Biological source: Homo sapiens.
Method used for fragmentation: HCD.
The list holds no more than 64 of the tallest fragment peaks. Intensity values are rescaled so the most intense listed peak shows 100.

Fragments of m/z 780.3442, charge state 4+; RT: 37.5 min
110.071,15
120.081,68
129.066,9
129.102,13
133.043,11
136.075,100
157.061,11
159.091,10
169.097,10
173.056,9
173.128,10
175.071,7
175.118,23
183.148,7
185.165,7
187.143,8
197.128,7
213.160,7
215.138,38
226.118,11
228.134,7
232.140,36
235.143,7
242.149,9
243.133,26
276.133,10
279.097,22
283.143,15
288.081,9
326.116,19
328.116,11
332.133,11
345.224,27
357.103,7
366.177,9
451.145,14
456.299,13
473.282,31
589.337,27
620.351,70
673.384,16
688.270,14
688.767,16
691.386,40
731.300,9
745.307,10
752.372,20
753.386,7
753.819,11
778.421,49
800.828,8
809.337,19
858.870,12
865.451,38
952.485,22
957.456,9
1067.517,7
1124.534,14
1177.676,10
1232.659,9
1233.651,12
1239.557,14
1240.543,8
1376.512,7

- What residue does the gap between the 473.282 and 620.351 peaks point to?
  Gap 147.069: phenylalanine (F), residue mass 147.068.

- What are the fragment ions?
  y1 +R 175.118, y2 +G 232.140, y3 +L 345.224, y4 +Q 473.282, y5 +F 620.351, y6 +A 691.386, y7 +S 778.421, y8 +S 865.451, y9 +S 952.485, y10 +D 1067.517, y11 +G 1124.534, y12 +D 1239.557, b2 +LE 243.133, b11 1376.512, b11++ 688.767, b12++ +L 745.307, b13++ +Q 809.337, b14++ +V 858.870, b13-NH3++ 800.828, a2 215.138, SS-H2O internal 157.061, DG internal 173.056, SS internal 175.071, QV internal 228.134, LQ internal 242.149, FQ internal 276.133, YD internal 279.097, DGD internal 288.081, YDGD internal 451.145, PHEFLQ internal 752.372, imm. H 110.071, imm. F 120.081, imm. C(cam) 133.043, imm. Y 136.075

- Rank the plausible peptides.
  1. LESM(ox)DNC(cam)PHEFLQVYDGDSSSAFQLGR (0.99)

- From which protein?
  Cubilin (CUBN, O60494), residues 521 to 547.